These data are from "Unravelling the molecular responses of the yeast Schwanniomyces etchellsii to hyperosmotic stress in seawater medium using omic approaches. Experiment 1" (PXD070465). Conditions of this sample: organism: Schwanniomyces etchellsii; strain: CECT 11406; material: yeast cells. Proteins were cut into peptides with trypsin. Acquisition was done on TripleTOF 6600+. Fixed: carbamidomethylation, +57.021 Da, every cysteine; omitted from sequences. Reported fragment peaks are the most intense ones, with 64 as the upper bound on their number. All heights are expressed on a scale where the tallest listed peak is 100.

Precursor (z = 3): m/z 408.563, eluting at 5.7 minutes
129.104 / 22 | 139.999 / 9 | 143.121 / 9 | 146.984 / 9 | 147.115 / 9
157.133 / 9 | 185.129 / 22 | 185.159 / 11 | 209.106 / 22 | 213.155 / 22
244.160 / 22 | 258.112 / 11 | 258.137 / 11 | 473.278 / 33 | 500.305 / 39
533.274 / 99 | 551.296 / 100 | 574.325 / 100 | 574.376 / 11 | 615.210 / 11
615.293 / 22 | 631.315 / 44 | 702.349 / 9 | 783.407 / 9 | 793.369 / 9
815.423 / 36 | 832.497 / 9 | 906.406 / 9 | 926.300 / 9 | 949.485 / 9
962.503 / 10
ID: AHIQTVTTQPK [confident, 98%]
PTMs: none | Elemental formula: C53H90N16O17 | Theoretical neutral mass: 1222.6670 Da | Bonds covered: 5 of 10 | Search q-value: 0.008
Peak labels:
129.104 / 22 = y1-H2O | 139.999 / 9 = ? | 143.121 / 9 = ? | 146.984 / 9 = ? | 147.115 / 9 = y1
157.133 / 9 = ? | 185.129 / 22 = ? | 185.159 / 11 = ? | 209.106 / 22 = b2 | 213.155 / 22 = ?
244.160 / 22 = ? | 258.112 / 11 = ? | 258.137 / 11 = ? | 473.278 / 33 = y4 | 500.305 / 39 = ?
533.274 / 99 = b5-H2O | 551.296 / 100 = b5 | 574.325 / 100 = y5 | 574.376 / 11 = ? | 615.210 / 11 = ?
615.293 / 22 = ? | 631.315 / 44 = ? | 702.349 / 9 = ? | 783.407 / 9 = ? | 793.369 / 9 = ?
815.423 / 36 = ? | 832.497 / 9 = ? | 906.406 / 9 = ? | 926.300 / 9 = ? | 949.485 / 9 = ?
962.503 / 10 = b9-H2O